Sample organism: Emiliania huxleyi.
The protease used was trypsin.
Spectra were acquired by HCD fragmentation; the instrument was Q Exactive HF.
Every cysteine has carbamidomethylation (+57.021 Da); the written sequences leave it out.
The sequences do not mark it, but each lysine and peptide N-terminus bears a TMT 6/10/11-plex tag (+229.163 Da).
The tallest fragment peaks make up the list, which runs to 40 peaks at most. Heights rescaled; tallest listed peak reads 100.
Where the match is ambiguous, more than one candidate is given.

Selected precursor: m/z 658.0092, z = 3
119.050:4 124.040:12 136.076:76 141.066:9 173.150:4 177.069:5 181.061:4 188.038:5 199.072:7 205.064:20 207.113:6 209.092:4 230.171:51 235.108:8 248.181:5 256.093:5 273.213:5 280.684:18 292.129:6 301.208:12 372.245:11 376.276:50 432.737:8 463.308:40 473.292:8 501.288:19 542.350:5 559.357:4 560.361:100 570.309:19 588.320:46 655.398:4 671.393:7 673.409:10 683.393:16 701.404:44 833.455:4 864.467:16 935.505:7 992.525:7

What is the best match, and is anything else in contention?
AAESIYAGM(ox)GSEPSK (0.99)

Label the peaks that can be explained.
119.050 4 ?
124.040 12 ?
136.076 76 immonium Y
141.066 9 ?
173.150 4 ?
177.069 5 GM(ox)-28 internal
181.061 4 ?
188.038 5 ?
199.072 7 ?
205.064 20 GM(ox) internal
207.113 6 YA-28 internal
209.092 4 ?
230.171 51 whole tag
235.108 8 YA internal
248.181 5 ?
256.093 5 ?
273.213 5 a1
280.684 18 y3^2
292.129 6 YAG internal
301.208 12 b1
372.245 11 b2
376.276 50 y1
432.737 8 ?
463.308 40 y2
473.292 8 a3
501.288 19 b3
542.350 5 y3-18
559.357 4 ?
560.361 100 y3
570.309 19 b4-18
588.320 46 b4
655.398 4 ?
671.393 7 y4-18
673.409 10 a5
683.393 16 b5-18
701.404 44 b5
833.455 4 y6
864.467 16 b6
935.505 7 b7
992.525 7 b8

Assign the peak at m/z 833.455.
The ion y6 gives the peak at m/z 833.455; it corresponds to the last 6 residues (GSEPSK), charge 1+.

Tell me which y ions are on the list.
y1, y2, y3 and y6.

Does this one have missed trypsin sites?
The peptide contains none.

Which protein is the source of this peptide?
Mitochondrial carrier protein (EMIHUDRAFT_437270, R1DV19), residues 240 to 254.